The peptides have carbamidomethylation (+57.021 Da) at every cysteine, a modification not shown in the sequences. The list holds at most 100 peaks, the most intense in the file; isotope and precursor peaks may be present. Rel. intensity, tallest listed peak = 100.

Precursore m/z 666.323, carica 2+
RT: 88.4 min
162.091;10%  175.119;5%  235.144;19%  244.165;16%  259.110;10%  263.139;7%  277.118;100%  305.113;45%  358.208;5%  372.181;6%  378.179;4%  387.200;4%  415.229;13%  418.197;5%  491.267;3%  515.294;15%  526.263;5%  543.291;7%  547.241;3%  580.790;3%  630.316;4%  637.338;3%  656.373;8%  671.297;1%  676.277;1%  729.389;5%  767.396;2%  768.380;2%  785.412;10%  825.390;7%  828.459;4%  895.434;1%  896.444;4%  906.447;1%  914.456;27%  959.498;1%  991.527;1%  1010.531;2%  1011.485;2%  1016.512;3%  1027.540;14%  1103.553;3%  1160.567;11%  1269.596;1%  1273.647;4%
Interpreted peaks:
y2 244.165
y3 358.208
y4 415.229
y5 543.291
y6 656.373
y7 785.412
y8 914.456
y9 1027.540
b2 305.113
b3 418.197
b4 547.241
b5 676.277
y5-NH3 526.263
y7-NH3 768.380
y8-H2O 896.444
a2 277.118
Best match: (+26.02)-DYIEELQGNPK
Assignment confidence: 0.85
Also possible: none of these (0.15)
Explained intensity: 66% | Backbone bonds with an ion: 8 of 10 | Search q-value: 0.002 | Stretches of unproven order: D1-Y2, P10-K11

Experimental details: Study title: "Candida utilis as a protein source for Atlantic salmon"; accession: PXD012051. This sample is of Salmo salar origin. Sample details: material: blood plasma. Proteins were digested with trypsin. Acquisition was done on Q Exactive.